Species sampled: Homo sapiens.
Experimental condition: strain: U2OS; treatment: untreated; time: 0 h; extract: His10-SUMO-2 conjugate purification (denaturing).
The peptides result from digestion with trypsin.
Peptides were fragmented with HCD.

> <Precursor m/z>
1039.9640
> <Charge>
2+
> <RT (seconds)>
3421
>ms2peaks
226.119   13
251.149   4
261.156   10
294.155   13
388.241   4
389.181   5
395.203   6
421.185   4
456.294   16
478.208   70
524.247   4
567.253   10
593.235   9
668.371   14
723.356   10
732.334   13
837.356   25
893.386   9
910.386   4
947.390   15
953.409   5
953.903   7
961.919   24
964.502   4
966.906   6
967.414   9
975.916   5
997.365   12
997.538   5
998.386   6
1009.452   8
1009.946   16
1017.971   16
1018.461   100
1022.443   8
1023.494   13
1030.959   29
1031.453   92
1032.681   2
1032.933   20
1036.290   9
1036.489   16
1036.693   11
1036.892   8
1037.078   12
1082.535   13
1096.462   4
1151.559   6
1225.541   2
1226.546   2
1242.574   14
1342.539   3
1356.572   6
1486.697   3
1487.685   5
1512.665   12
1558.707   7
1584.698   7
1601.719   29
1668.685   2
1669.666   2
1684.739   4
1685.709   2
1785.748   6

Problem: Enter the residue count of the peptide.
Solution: Its length is 17 residues.

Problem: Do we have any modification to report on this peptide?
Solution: Yes. The peptide carries the following: carbamylation on the N-terminus, carbamidomethylation on C10 and carbamidomethylation on C15.

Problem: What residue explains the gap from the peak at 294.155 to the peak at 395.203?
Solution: The residue mass of threonine (T) is 101.048, which matches the gap of 101.048.

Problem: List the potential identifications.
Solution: (+43.01)-IHTGDRPYVC(+57.02)PFDGC(+57.02)NK
Conf.: confident, 99%

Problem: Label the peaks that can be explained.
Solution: 261.156 y2; 294.155 b2; 395.203 b3; 421.185 y3; 478.208 y4; 567.253 b5; 593.235 y5; 723.356 b6; 837.356 y7; 893.386 y15++; 953.409 y16-NH3++; 953.903 y16-NH3++ iso1; 961.919 y16++; 966.906 b16++; 967.414 b16++ iso1; 1030.959 parent-H2O++; 1031.453 parent-NH3++; 1082.535 b9; 1096.462 y9; 1225.541 b10-NH3; 1226.546 b10-NH3 iso1; 1242.574 b10; 1356.572 y11; 1486.697 b12; 1512.665 y12; 1584.698 b13-NH3; 1601.719 b13; 1684.739 y14; 1785.748 y15

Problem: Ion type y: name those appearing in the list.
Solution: y2, y3, y4, y5, y7, y9, y11, y12, y14, y15 and y16.

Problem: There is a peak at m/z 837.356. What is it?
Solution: Ion: y7. m/z: 837.356. Corresponds to the last 7 residues (PFDGCNK), charge 1+.

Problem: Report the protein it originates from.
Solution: Transcriptional repressor protein YY1 (YY1, P25490), residues 376 to 392.

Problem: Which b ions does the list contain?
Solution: b2, b3, b5, b6, b9, b10, b12, b13 and b16.